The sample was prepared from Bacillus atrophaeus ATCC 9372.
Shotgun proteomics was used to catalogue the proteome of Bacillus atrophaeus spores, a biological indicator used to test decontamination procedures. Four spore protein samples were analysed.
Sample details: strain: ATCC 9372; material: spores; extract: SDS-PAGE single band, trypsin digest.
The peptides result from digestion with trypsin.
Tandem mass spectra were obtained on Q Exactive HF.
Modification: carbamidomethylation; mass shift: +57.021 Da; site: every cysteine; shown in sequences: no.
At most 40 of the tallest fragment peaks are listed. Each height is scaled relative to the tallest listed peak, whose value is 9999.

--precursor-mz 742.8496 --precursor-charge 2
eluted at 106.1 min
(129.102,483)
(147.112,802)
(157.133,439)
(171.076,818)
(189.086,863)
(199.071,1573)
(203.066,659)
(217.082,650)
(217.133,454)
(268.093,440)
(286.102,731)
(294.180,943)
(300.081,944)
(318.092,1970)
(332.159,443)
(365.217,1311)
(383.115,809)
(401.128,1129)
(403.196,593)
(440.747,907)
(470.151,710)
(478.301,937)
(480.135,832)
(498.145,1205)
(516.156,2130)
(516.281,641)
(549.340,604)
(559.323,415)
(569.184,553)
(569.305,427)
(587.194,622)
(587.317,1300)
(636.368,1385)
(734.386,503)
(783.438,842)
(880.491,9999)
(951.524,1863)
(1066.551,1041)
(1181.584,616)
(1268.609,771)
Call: ESSDDAPFSALAFK
Estimated confidence: very strong, 99%
Modifications: none
Molecular formula: C66H97N15O24
Calculated mass: 1483.6831 Da
Error: +1.0 ppm
Share of listed intensity explained: 83%
Protein match: Elongation factor G (fusA, A0ABN3ZF15)
Species: Bacillus atrophaeus
Assignments:
147.112	y1
294.180	y2
365.217	y3
478.301	y4
549.340	y5
636.368	y6
783.438	y7
880.491	y8
440.747	y8^2
951.524	y9
1066.551	y10
1181.584	y11
1268.609	y12
217.082	b2
129.102	y1-H2O
199.071	b2-H2O
286.102	b3-H2O
401.128	b4-H2O
516.156	b5-H2O
587.194	b6-H2O
189.086	a2
203.066	internal SD
300.081	internal SDD-H2O
318.092	internal SDD
332.159	internal PFS
403.196	internal APFS
516.281	internal PFSAL
587.317	internal PFSALA